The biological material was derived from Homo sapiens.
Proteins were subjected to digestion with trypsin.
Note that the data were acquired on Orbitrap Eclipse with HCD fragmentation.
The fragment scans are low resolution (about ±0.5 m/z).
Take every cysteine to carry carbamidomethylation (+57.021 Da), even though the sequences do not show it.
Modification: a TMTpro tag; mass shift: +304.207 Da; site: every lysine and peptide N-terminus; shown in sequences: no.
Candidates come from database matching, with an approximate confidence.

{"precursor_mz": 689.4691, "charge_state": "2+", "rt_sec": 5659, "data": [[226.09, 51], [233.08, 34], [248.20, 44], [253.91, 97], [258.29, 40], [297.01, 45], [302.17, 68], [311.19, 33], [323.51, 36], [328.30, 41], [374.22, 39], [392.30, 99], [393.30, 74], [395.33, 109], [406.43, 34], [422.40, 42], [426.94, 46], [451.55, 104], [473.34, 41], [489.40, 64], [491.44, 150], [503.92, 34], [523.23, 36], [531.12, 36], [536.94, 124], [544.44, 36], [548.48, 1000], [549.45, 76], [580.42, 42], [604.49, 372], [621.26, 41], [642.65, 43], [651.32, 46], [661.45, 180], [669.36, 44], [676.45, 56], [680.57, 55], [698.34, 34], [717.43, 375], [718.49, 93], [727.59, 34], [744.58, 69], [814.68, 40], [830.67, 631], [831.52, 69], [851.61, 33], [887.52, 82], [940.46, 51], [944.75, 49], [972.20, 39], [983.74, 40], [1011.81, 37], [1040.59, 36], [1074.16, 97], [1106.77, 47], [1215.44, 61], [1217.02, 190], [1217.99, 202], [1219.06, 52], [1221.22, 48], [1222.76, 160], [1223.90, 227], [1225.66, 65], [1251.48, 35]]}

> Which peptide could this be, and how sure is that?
{"SVILLPK": "almost certain"}

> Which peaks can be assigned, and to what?
392.30: b(1); 451.55: y(1); 473.34: b(2)-H2O; 491.44: b(2); 548.48: y(2); 549.45: y(2) isotope; 604.49: b(3); 661.45: y(3); 680.57: parent-H2O++; 717.43: b(4); 718.49: b(4) isotope; 830.67: b(5); 831.52: b(5) isotope; 887.52: y(5)

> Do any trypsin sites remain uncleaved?
Zero missed sites.

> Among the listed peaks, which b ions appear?
b1, b2, b3, b4 and b5.

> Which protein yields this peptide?
WD40 repeat-containing protein SMU1 (SMU1, Q2TAY7), residues 402 to 408.